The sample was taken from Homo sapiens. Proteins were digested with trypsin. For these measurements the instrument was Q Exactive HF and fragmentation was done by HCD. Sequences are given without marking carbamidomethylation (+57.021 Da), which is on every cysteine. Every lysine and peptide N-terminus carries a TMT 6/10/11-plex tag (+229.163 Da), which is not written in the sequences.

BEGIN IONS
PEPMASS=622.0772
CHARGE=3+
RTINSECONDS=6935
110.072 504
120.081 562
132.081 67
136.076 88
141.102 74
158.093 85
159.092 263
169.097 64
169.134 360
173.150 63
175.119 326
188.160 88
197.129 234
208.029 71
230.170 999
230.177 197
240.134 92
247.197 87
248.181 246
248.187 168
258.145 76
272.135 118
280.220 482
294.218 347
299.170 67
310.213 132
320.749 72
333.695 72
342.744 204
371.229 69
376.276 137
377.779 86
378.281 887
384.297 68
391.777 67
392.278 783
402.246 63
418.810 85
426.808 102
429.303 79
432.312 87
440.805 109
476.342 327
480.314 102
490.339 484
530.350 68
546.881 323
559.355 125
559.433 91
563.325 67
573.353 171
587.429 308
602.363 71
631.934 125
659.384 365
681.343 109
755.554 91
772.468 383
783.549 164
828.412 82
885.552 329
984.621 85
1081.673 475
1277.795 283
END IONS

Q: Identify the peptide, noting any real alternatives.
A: KPVPVLLGSLLNR
Probability correct: 99%

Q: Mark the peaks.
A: y1 = 175.12, y3 = 402.25, y5 = 602.36, y6 = 659.38, y7 = 772.47, y8 = 885.55, y9 = 984.62, y10 = 1081.67, y12 = 1277.80, b1 = 587.43, b1++ = 294.22, b2++ = 342.74, b3 = 783.55, b3++ = 392.28, b4++ = 440.81, b5++ = 490.34, b6++ = 546.88, b8++ = 631.93, y1-NH3 = 158.09, y2-NH3 = 272.14, a1 = 559.43, a3 = 755.55, internal PV-CO = 169.13, internal PV = 197.13, internal LGS-H2O = 240.13, internal LGS = 258.15, internal PVL = 310.21, internal LLGS = 371.23, whole tag = 230.17

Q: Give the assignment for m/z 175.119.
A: You are looking at y1 at m/z 175.119, which corresponds to the last residue (R), charge 1+.

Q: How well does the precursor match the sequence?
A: Expected m/z 622.0765; deviation +1.2 ppm.

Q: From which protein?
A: NACHT, LRR and PYD domains-containing protein 2 (NLRP2, Q9NX02), residues 312 to 324.

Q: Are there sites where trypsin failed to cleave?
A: Count: 0.